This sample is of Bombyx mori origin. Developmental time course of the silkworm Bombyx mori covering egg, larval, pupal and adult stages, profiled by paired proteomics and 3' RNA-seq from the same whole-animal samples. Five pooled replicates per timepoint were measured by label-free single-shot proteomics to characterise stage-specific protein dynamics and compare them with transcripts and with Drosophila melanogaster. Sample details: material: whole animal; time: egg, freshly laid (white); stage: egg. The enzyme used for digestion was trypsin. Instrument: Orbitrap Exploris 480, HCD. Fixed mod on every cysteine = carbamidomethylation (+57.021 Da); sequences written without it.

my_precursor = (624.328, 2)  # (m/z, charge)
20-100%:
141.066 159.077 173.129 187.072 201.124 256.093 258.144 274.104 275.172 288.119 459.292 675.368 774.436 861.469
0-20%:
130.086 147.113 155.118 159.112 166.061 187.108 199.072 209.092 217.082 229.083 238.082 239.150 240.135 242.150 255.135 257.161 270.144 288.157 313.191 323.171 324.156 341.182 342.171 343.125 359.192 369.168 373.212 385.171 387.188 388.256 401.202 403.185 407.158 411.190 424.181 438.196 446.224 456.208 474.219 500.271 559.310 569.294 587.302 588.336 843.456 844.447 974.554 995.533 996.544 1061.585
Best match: GESLSVSEAIQK - 0.99
Chemical formula: C52H90N14O21; Monoisotopic mass: 1246.6405 Da; Cleavages seen: 10 of 11; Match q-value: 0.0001; Precursor neutral mass: 1246.641 Da
Interpreted peaks:
ion	m/z
y1-NH3	130.086
y1	147.113
a2	159.077
internal SV-CO	159.112
internal SL-CO	173.129
b2	187.072
internal SV	187.108
internal ES-H2O	199.072
internal SL	201.124
internal ES	217.082
internal IQ	242.150
b3-H2O	256.093
y2-H2O	257.161
y2-NH3	258.144
internal SLS-H2O	270.144
b3	274.104
y2	275.172
internal SEA	288.119
internal SLS	288.157
a4	359.192
b4	387.188
y3	388.256
internal SEAI	401.202
internal SVSE	403.185
a5	446.224
b5-H2O	456.208
y4	459.292
b5	474.219
y11-NH3++	587.302
y5	588.336
y6	675.368
y7	774.436
y8-H2O	843.456
y8-NH3	844.447
y8	861.469
y9	974.554
y10	1061.585